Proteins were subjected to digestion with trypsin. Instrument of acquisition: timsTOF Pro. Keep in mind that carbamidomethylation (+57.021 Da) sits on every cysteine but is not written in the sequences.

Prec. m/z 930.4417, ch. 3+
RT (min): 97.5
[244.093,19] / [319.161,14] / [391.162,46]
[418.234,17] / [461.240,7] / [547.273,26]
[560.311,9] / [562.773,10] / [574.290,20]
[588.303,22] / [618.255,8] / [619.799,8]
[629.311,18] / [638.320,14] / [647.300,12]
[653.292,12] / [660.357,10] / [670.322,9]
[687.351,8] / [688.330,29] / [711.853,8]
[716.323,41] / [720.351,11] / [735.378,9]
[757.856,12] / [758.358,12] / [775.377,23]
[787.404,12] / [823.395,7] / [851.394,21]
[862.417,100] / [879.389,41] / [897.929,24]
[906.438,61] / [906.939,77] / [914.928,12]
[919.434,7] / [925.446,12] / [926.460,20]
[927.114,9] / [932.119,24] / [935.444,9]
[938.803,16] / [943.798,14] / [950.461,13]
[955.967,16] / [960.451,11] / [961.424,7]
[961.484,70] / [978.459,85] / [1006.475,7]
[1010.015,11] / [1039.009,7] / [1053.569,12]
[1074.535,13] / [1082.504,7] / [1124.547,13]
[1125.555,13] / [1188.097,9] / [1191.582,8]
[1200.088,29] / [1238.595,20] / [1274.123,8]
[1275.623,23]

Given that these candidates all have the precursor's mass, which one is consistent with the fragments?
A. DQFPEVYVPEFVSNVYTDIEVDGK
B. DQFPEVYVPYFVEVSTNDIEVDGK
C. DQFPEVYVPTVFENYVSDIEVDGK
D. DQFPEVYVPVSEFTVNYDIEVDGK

Answer: C, DQFPEVYVPTVFENYVSDIEVDGK.

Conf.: firm, 99%
Peaks accounted for: 244.093 (b2) | 319.161 (y3) | 391.162 (b3) | 418.234 (y4) | 461.240 (internal-YVPT) | 547.273 (y5) | 562.773 (y10²⁺) | 574.290 (internal-PTVFE) | 588.303 (internal-PEVYV) | 619.799 (y11²⁺) | 660.357 (y6) | 688.330 (a6) | 716.323 (b6) | 757.856 (y13²⁺) | 758.358 (y7-NH3) | 775.377 (y7) | 851.394 (a7) | 862.417 (y8) | 879.389 (b7) | 897.929 (y16-NH3²⁺) | 906.438 (y16²⁺) | 906.939 (y16²⁺+i) | 950.461 (a8) | 955.967 (y17²⁺) | 960.451 (b8-H2O) | 961.424 (b8-NH3) | 961.484 (y9) | 978.459 (b8) | 1124.547 (y10) | 1125.555 (y10+i) | 1191.582 (y21-NH3²⁺) | 1200.088 (y21²⁺) | 1238.595 (y11) | 1275.623 (b11)